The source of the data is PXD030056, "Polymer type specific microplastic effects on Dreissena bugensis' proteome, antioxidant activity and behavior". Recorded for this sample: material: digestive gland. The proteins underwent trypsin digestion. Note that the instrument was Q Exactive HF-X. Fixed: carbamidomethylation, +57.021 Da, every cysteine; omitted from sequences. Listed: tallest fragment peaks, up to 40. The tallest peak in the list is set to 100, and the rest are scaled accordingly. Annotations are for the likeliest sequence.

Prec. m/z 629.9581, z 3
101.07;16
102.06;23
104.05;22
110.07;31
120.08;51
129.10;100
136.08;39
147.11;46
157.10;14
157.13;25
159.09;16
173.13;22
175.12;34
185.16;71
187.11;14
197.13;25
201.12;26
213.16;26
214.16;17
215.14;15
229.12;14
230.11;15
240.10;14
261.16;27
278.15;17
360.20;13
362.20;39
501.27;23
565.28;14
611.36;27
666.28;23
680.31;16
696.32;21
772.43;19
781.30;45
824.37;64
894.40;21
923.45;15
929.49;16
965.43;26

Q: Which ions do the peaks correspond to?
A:
m/z 147.11: y1 +K
m/z 278.15: y2 +M
m/z 666.28: y6
m/z 781.30: y7 +D
m/z 894.40: y8 +I
m/z 965.43: y9 +A
m/z 565.28: b6
m/z 696.32: b7 +M
m/z 824.37: b9 +AG
m/z 923.45: b10 +V
m/z 129.10: y1-H2O
m/z 104.05: imm(M)
m/z 110.07: imm(H)

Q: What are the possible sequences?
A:
- VHGDVGMAGVAIDSADDMK [99%]

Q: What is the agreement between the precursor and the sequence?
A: Expected m/z 629.9574; deviation +1.2 ppm.

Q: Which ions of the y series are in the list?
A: y1, y2, y6, y7, y8 and y9.

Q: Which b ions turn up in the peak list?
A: b6, b7, b9 and b10.